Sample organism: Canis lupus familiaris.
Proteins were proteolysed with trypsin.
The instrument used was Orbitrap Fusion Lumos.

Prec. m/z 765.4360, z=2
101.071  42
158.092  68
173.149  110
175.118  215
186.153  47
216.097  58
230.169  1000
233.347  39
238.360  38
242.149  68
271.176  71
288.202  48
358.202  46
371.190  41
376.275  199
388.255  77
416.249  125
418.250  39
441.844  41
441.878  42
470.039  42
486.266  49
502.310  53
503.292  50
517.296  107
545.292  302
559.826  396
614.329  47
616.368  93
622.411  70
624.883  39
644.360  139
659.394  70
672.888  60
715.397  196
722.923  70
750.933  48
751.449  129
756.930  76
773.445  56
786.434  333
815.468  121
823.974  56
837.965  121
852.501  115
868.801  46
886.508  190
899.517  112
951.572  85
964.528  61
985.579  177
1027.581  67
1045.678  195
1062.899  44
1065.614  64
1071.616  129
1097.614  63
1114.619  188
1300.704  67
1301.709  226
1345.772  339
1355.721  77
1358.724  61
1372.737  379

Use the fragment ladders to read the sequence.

Taking the precursor at m/z 765.4360 with its charge of 2+, we get a neutral mass of 1528.857 Da.

Reading the y ions from the C-terminus, with water plus a proton (19.018) as the start:
y1 175.118: +156.100 = R
y2 288.202: +113.084 = L/I
y4 503.292: +215.090 = a gap that may be N + T, or Q + S (this step gives no order)
y? 815.468: +312.176 = a gap that this step does not resolve
y? 886.508: +71.040 = A
y? 985.579: +99.071 = V
From the last y ion to the intact peptide (MH+): 544.29 = a gap that may be E + W, after taking off the terminal +229.16 (this step gives no order)

b-ion series, N-terminus onward, starting at 1.007 (a proton):
b1 416.249: +415.242 = W with the terminal +229.16
b2 545.292: +129.043 = E
b3 644.360: +99.068 = V
b4 715.397: +71.037 = A
b5 786.434: +71.037 = A
b6 899.517: +113.083 = L/I
b7 1027.581: +128.064 = Q

Together the steps give [TMT6plex]-WEVAALQ[215.090 Da]LR, with each open stretch written as its mass. Each L may be isoleucine.

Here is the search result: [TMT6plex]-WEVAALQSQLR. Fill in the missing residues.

- SQ: calculated 215.091, observed 215.090
Peptide mass: 1528.856 Da (calculated).

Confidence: almost certain, 99%
Ion assignments: {"101.071": "imm(Q)", "158.092": "y1-17", "175.118": "y1", "230.169": "tag ion", "242.149": "int. VAA", "271.176": "y2-17", "288.202": "y2", "371.190": "int. EVAA", "388.255": "a1", "416.249": "b1", "486.266": "y4-17", "503.292": "y4", "517.296": "a2", "545.292": "b2", "614.329": "y5-17", "616.368": "a3", "644.360": "b3", "715.397": "b4", "786.434": "b5", "815.468": "y7", "886.508": "y8", "899.517": "b6", "985.579": "y9", "1027.581": "b7"}